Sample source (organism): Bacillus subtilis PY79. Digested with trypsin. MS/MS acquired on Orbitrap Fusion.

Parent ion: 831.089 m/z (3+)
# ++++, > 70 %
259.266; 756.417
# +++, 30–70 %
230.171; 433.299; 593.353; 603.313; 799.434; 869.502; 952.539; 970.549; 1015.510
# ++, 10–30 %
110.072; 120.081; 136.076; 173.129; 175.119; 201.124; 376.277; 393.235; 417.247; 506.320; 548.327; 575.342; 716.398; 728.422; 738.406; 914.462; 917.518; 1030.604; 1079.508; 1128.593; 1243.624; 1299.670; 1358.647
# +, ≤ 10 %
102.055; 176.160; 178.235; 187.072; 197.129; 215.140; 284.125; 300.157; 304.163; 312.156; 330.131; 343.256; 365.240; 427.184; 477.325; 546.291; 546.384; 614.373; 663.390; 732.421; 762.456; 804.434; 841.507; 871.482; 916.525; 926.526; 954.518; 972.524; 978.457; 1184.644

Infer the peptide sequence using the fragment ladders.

Precursor: m/z 831.089; charge: 3+; neutral mass: 2490.245 Da.

From the C-terminus, the y series, with water plus one proton (19.018) as its origin:
y1 175.119: +156.101 = R
y2 304.163: +129.044 = E
y3 417.247: +113.084 = L/I
y4 546.291: +129.044 = E
y5 603.313: +57.022 = G
y6 716.398: +113.085 = L/I
y8 978.457: +262.059 = possibly D + M(+15.99) (order not shown)
y9 1079.508: +101.051 = T
From the final y ion to the whole peptide (MH+): 1411.74 = an open gap

With a proton (1.007) as the starting point, the b ladder from the N-terminus reads:
b1 393.235: +392.228 = Y with the terminal +229.16
b2 506.320: +113.085 = L/I
b3 593.353: +87.033 = S
b4 756.417: +163.064 = Y
b5 869.502: +113.085 = L/I
b6 970.549: +101.047 = T
b8 1184.644: +214.095 = possibly D + V (order not shown)
b9 1299.670: +115.026 = D

Joining the ladders at b 1299.670 and y 1079.508: 113.08 = L/I

From these steps alone: [+229.1629]-YLSYLT{214.095}DLT{262.059}LGELER. Each L may be isoleucine.

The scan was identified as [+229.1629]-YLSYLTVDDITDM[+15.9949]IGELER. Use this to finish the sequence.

VD weighs 214.095, for the gap of 214.095.
DM[+15.9949] weighs 262.062, for the gap of 262.059.
Whole peptide: calculated 2490.240 Da, measured 2490.245.

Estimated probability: 99%
What each peak is:
102.055 → imm E
136.076 → imm Y
173.129 → int. LS-CO
175.119 → y(1)
187.072 → int. GE
197.129 → int. LT-H2O
201.124 → int. LS
215.140 → int. LT
230.171 → cleaved tag
300.157 → int. IGE
304.163 → y(2)
330.131 → int. VDD
365.240 → a(1)
393.235 → b(1)
417.247 → y(3)
506.320 → b(2)
546.291 → y(4)
575.342 → b(3)-H2O
593.353 → b(3)
603.313 → y(5)
716.398 → y(6)
728.422 → a(4)
738.406 → b(4)-H2O
756.417 → b(4)
799.434 → y(7)-CH4SO
841.507 → a(5)
869.502 → b(5)
914.462 → y(8)-CH4SO
952.539 → b(6)-H2O
970.549 → b(6)
978.457 → y(8)
1015.510 → y(9)-CH4SO
1079.508 → y(9)
1128.593 → y(10)-CH4SO
1184.644 → b(8)
1243.624 → y(11)-CH4SO
1299.670 → b(9)
1358.647 → y(12)-CH4SO